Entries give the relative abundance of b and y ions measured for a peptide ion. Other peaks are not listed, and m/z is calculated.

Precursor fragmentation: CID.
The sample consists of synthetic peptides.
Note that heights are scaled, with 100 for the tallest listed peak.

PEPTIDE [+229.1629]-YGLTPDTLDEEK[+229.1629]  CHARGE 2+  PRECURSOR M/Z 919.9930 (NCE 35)
(376.276,17) y1
(393.234,13) b1
(450.255,22) b2
(505.318,16) y2
(563.339,46) b3
(588.303,2) y8(2+)
(634.361,70) y3
(638.827,1) y9(2+)
(664.387,70) b4
(749.388,15) y4
(862.472,8) y5
(876.466,70) b6
(963.520,67) y6
(977.514,5) b7
(1078.547,5) y7
(1090.598,7) b8
(1175.599,100) y8
(1205.625,55) b9
(1276.647,32) y9
(1334.668,10) b10
(1389.731,6) y10
(1446.753,21) y11
(1463.710,13) b11

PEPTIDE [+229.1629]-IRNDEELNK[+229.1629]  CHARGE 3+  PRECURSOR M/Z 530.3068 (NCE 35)
(188.642,2) y1(2+)
(245.663,3) y2(2+)
(250.181,3) b2(2+)
(302.205,3) y3(2+)
(307.203,8) b3(2+)
(343.254,6) b1
(364.716,100) b4(2+)
(366.726,6) y4(2+)
(376.276,55) y1
(429.238,30) b5(2+)
(431.248,11) y5(2+)
(488.761,14) y6(2+)
(490.319,44) y2
(493.759,56) b6(2+)
(499.355,31) b2
(545.783,5) y7(2+)
(550.301,20) b7(2+)
(603.403,25) y3
(607.322,25) b8(2+)
(613.398,5) b3
(623.833,3) y8(2+)
(728.425,5) b4
(732.445,23) y4
(861.488,20) y5
(986.510,3) b6
(1099.594,2) b7

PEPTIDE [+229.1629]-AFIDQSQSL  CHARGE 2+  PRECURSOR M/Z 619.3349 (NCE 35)
(219.134,36) y2
(301.207,3) b1
(347.193,8) y3
(434.225,15) y4
(448.276,8) b2
(561.360,46) b3
(562.283,36) y5
(676.387,15) b4
(677.310,36) y6
(790.394,5) y7
(804.445,49) b5
(891.477,26) b6
(937.463,5) y8
(1019.536,100) b7